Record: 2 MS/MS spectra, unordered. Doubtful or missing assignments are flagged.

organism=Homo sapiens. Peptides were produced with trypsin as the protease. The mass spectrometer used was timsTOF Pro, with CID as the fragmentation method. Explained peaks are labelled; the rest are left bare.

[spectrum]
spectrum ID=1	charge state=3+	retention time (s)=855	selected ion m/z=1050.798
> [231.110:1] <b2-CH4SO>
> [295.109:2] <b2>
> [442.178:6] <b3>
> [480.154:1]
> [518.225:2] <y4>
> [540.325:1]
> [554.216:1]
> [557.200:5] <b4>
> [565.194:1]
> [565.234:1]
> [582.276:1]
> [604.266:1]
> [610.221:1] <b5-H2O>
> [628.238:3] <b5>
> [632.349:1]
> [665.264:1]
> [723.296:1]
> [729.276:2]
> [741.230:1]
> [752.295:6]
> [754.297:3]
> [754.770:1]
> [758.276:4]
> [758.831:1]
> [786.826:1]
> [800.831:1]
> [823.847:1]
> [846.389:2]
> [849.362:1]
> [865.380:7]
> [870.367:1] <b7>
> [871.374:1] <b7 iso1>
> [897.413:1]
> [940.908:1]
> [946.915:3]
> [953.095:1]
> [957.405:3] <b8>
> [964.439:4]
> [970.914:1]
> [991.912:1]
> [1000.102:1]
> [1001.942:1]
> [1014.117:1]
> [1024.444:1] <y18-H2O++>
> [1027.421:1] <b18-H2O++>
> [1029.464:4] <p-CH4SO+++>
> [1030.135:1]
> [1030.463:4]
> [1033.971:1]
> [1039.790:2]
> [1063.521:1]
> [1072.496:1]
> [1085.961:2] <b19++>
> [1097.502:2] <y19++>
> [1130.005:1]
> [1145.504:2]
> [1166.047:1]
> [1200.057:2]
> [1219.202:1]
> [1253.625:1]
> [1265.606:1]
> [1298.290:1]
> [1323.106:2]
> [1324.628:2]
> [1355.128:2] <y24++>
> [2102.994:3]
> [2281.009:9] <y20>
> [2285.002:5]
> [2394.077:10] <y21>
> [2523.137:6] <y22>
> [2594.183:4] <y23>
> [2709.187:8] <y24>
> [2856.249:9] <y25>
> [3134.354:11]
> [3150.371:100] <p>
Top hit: M[+15.9949]FFDAELSQMQTHVSDTSVVLSM[+31.9898]DNNR, probability 35%

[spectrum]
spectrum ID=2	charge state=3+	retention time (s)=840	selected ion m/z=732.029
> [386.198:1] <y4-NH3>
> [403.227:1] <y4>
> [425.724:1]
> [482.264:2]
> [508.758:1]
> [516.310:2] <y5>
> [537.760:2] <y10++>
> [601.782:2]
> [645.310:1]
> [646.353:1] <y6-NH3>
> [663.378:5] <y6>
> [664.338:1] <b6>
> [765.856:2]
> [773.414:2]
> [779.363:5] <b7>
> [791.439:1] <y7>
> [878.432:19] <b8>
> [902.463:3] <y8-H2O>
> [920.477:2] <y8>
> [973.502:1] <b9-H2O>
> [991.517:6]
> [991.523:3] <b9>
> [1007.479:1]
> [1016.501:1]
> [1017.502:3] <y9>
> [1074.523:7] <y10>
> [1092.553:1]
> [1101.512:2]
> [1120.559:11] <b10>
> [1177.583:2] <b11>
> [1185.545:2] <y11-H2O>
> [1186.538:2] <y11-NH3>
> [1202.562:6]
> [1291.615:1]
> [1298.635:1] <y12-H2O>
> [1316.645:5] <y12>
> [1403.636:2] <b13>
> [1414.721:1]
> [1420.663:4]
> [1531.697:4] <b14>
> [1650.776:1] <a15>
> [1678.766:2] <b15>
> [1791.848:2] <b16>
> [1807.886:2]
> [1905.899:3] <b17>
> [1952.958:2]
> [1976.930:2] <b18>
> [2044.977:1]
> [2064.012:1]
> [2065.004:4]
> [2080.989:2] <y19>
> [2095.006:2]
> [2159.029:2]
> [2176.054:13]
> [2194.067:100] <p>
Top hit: LGEHNIDVLEGN[-17.0265]EQFINAAK, probability 75%